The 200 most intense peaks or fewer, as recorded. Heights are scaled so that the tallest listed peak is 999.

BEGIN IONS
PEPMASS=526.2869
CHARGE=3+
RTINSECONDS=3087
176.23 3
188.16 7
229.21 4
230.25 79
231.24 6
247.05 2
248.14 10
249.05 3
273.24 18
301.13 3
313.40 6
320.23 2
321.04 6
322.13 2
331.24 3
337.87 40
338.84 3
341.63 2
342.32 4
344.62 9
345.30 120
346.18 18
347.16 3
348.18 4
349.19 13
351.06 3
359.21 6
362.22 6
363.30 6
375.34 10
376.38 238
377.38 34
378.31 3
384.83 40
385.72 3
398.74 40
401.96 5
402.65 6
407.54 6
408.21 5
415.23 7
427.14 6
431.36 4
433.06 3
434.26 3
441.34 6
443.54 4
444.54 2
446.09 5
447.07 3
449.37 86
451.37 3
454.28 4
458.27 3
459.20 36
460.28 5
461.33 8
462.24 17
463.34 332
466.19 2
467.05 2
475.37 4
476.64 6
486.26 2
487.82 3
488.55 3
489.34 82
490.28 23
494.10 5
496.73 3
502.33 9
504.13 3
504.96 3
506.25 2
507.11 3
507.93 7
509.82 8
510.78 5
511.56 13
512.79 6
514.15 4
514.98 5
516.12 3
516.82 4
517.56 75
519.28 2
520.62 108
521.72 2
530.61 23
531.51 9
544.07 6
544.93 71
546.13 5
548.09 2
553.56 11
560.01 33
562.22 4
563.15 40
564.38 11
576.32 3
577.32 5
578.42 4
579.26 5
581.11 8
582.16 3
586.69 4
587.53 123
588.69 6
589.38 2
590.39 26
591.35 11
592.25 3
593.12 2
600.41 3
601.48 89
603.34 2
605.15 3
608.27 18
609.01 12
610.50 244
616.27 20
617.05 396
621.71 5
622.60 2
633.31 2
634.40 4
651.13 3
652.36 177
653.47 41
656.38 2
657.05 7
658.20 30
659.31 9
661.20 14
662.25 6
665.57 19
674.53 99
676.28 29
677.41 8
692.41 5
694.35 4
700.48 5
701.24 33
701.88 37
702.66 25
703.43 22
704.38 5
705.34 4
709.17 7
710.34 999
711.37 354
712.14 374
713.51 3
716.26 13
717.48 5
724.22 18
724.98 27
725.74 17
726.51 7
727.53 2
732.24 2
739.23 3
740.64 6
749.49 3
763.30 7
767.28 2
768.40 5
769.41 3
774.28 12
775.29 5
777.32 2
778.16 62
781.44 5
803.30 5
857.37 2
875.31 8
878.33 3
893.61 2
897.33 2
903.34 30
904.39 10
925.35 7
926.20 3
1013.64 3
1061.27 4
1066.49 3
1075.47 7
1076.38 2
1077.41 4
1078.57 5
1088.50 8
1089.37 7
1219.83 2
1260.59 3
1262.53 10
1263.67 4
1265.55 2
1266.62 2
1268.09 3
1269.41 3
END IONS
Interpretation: not identified
Neutral mass: 1575.839 Da

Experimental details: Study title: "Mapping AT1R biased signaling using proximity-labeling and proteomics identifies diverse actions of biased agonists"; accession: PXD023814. In terms of species, the sample is from Homo sapiens. Proteins were subjected to digestion with trypsin. Fragmentation was done with CID. MS2 resolution: low (0.5 m/z tolerance).